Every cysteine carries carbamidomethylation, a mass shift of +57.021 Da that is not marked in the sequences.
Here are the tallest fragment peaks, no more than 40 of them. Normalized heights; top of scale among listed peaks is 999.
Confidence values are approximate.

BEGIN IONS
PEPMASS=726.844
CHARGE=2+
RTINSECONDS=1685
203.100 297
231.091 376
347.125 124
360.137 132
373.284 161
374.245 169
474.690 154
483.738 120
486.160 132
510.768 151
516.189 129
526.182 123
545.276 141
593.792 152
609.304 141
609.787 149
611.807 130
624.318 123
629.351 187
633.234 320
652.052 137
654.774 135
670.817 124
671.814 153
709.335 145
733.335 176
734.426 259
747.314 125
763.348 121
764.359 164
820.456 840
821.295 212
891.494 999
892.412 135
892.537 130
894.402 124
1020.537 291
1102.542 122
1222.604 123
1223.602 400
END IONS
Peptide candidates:
  TEDSEASTCVIIK - 0.90
PTMs: only the fixed ones; Formula: C59H101N15O25S; Calculated monoisotopic mass: 1451.6814 Da; Backbone bonds with an ion: 5 of 12; From protein: Prolyl endopeptidase-like (PREPL, Q4J6C6); Position in protein: 176-188
What each peak is: 203.100 (a(2)); 373.284 (y(3)); 510.768 (y(9)++); 545.276 (y(10)-H2O++); 611.807 (y(11)++); 633.234 (b(6)); 820.456 (y(7)); 891.494 (y(8)); 1020.537 (y(9)); 1222.604 (y(11))

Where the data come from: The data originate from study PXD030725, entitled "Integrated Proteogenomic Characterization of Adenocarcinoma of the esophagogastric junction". The origin of the sample is Homo sapiens. Experimental condition: material: esophagogastric junction tissue. For digestion, trypsin was used. The peptides were measured on autoflex.